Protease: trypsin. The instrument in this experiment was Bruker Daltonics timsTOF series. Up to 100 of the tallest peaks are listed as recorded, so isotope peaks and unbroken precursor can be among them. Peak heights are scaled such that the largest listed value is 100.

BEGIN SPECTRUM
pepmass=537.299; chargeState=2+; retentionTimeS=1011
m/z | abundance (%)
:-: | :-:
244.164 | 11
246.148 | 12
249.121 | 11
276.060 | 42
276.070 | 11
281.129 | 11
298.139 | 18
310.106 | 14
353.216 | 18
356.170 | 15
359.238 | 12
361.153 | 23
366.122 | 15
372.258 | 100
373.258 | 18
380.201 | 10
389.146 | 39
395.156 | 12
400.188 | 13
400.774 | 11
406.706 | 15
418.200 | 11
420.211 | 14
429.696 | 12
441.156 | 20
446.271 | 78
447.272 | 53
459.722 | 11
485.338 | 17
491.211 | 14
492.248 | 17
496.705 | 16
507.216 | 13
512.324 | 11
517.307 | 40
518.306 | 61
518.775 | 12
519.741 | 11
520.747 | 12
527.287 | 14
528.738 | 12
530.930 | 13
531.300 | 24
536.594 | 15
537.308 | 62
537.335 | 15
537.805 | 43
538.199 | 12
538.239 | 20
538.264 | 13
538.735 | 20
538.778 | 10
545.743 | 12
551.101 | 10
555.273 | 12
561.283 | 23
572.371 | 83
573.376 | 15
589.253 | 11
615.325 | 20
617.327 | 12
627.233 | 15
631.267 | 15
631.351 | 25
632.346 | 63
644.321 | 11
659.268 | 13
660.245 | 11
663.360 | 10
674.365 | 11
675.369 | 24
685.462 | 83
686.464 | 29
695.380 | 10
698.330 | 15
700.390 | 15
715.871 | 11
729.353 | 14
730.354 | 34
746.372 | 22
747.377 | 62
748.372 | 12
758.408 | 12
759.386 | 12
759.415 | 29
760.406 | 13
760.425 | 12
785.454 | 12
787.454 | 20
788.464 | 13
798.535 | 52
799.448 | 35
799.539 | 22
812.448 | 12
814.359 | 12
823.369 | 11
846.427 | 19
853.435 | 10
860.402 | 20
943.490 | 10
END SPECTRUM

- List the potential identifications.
  C[Carbamidomethyl]DLISIPKK (prob. 98%)

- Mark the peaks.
  b2 at 276.060, a3 at 361.153, y3 at 372.258, b3 at 389.146, y4 at 485.338, y5 at 572.371, y5 isotope at 573.376, b5 at 589.253, y6 at 685.462, y6 isotope at 686.464, y7 at 798.535, y7 isotope at 799.539